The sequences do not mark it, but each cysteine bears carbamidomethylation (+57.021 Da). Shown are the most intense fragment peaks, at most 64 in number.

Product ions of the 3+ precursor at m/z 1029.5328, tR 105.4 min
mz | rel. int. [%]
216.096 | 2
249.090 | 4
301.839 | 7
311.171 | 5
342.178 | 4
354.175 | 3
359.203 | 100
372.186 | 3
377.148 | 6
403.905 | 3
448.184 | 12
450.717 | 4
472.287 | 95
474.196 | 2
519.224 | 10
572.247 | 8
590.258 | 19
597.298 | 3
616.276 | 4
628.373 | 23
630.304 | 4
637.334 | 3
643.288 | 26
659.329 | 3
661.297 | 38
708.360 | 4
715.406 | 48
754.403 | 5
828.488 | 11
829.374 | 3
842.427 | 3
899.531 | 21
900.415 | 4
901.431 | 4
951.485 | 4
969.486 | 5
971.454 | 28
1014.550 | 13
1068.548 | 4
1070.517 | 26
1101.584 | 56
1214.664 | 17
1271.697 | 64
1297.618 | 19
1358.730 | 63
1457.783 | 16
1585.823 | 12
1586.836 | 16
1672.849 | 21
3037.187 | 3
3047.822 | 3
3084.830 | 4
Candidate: M(ox)TQAAAAPAAAVSSAVSGAVSGISDAISGVLPSR
How sure: 0.99
Modified residues: oxidation on M1 | Calculated monoisotopic mass: 3085.5714 Da | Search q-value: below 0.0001 | From protein: Actin cytoskeleton-regulatory complex protein PAN1 (SMACR_05347, A0A8S8ZSI4) | Protein positions: 1291-1324 | Stretches of unproven order: M1-T2, P8-A9, S13-S17, G18-A19, G29-V30, P32-R34
Peak annotations: [(216.10, "internal SGA"), (249.09, "b2"), (311.17, "internal AAAP"), (342.18, "y3-NH3"), (359.20, "y3"), (372.19, "internal TQAA"), (377.15, "b3"), (448.18, "b4"), (472.29, "y4"), (519.22, "b5"), (572.25, "b6-H2O"), (590.26, "b6"), (597.30, "b7-CH4SO"), (628.37, "y6"), (643.29, "b7-H2O"), (661.30, "b7"), (715.41, "y7"), (828.49, "y8"), (829.37, "b9"), (899.53, "y9"), (900.42, "b10"), (971.45, "b11"), (1014.55, "y10"), (1070.52, "b12"), (1101.58, "y11"), (1214.66, "y12"), (1271.70, "y13"), (1297.62, "b15-H2O"), (1358.73, "y14"), (1457.78, "y15"), (1585.82, "y17"), (1586.84, "y17 isotope")]

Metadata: The material is from Sordaria macrospora. Sample conditions: strain: R19027 (wild type); genotype: wild type; genome: PRJNA391581; material: mycelium; time: 7 days; medium: BMM liquid medium; method: trypsin digestion, pH 8. The protease used was trypsin.